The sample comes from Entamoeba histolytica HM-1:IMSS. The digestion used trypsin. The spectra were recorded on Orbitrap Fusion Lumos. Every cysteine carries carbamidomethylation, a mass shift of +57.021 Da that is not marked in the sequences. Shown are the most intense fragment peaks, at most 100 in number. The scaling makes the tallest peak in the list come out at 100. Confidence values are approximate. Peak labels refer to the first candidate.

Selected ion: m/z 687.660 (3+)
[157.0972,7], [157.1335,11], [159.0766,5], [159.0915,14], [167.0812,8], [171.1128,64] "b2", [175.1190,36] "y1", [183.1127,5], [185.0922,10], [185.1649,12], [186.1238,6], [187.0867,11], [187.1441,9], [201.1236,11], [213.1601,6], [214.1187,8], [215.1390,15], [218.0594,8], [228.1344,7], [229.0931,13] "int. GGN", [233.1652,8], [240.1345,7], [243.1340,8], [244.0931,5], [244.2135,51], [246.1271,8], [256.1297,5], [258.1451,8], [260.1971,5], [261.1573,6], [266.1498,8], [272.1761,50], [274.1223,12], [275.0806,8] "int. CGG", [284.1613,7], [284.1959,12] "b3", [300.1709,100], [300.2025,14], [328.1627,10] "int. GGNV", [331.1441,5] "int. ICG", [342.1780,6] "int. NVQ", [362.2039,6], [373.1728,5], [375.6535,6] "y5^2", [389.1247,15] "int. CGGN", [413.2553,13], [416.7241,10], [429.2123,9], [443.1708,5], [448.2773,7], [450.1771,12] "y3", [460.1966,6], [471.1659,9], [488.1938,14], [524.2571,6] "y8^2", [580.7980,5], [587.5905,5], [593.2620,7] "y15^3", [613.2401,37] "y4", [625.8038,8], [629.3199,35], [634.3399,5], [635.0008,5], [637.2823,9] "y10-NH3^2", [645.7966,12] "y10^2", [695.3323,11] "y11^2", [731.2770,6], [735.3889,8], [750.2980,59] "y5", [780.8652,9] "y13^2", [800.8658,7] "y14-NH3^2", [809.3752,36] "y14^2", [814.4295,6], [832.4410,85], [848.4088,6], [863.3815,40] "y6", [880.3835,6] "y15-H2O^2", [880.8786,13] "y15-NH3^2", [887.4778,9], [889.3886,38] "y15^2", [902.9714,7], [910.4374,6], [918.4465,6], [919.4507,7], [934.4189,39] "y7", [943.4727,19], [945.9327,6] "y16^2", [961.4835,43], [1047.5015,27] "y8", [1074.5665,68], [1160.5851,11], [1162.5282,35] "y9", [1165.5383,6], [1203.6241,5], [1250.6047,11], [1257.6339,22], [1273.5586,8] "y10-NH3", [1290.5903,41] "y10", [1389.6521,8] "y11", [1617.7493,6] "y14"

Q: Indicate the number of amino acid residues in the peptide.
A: Its length is 18 residues.

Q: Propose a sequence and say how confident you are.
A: AVICGGNVQDLALHYCDR
Conf.: 0.99